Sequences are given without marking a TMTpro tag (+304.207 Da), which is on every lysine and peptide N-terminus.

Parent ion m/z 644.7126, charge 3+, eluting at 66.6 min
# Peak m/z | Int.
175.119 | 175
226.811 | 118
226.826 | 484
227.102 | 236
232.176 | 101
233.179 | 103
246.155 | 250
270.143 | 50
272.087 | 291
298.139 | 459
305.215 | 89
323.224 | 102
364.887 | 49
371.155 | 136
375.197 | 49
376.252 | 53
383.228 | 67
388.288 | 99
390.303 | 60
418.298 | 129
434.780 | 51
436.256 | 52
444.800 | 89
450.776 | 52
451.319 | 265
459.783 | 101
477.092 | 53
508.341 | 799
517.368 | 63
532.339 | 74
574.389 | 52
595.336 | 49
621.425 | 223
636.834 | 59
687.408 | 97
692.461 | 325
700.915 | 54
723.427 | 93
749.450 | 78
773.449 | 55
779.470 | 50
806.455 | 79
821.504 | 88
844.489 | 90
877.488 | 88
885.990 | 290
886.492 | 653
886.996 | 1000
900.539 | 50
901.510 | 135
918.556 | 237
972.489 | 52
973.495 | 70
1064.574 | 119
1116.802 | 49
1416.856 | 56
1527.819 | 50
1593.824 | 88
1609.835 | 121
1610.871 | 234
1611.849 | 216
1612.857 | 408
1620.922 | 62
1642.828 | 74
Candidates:
* MKYQLTALEAR (prob. 90%)
PTMs: only the fixed ones; Elemental formula: C74[13C]14H148N18[15N]4O23S; Calculated monoisotopic mass: 1931.1159 Da; Backbone bonds with an ion: 8 of 10; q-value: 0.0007; Neutral mass: 1931.116 Da; Order taken from the database: L5-T6, A7-L8
Interpreted peaks:
* 246.155 = y2
* 175.119 = y1
* 901.510 = y8
* 1064.574 = y9
* 687.408 = b6²⁺
* 305.215 = whole tag
* 773.449 = y7
* 436.256 = b1
* 434.780 = b2²⁺
* 779.470 = b8²⁺
* 375.197 = y3

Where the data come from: Enzyme used for proteolysis: trypsin. Acquired on Orbitrap Fusion Lumos.